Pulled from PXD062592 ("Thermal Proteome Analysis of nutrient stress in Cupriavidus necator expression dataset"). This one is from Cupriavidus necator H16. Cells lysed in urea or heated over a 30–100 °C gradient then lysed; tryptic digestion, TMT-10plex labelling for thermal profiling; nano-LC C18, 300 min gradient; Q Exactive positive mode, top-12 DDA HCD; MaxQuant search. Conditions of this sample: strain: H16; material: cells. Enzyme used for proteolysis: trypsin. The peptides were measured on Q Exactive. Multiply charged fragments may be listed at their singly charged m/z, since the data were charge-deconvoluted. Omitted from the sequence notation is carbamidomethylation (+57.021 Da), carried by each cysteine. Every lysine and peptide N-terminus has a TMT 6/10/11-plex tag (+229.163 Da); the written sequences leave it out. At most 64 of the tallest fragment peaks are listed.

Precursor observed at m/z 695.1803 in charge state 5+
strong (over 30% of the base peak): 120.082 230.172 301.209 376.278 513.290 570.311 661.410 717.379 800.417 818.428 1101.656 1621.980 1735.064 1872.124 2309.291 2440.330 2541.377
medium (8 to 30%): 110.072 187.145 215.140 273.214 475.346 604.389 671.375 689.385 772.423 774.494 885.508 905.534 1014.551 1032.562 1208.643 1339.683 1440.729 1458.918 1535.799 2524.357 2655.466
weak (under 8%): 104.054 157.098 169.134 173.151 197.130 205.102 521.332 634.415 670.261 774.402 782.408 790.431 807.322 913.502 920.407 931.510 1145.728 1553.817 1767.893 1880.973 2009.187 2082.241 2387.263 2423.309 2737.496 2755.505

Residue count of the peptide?
Length: 25 residues.

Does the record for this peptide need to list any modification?
Negative.

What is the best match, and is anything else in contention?
APDGFTLTMGENHHLYKPVMIGEVK, probability 0.99

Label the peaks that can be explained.
104.05 (M immonium), 110.07 (H immonium), 120.08 (F immonium), 169.13 (internal PV-CO), 187.15 (internal TL-CO), 197.13 (internal PV), 215.14 (internal TL), 230.17 (cleaved tag), 273.21 (a1), 301.21 (b1), 376.28 (y1), 475.35 (y2), 513.29 (b3), 521.33 (internal YK), 570.31 (b4), 604.39 (y3), 634.42 (internal LYK), 661.41 (y4), 689.39 (a5), 717.38 (b5), 774.49 (y5), 790.43 (a6), 800.42 (b6-H2O), 818.43 (b6), 905.53 (y6), 913.50 (b7-H2O), 931.51 (b7), 1014.55 (b8-H2O), 1032.56 (b8), 1101.66 (y8), 1458.92 (y9), 1621.98 (y10), 1735.06 (y11), 1872.12 (y12), 2009.19 (y13), 2309.29 (y16), 2423.31 (y17-NH3), 2440.33 (y17), 2524.36 (y18-NH3), 2541.38 (y18), 2737.50 (y20-H2O), 2755.51 (y20)

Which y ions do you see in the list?
y1, y2, y3, y4, y5, y6, y8, y9, y10, y11, y12, y13, y16, y17, y18 and y20.

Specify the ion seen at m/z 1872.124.
m/z 1872.124 = y12; the last 12 residues (HLYKPVMIGEVK), charge 1+.

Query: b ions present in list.
b1, b3, b4, b5, b6, b7 and b8.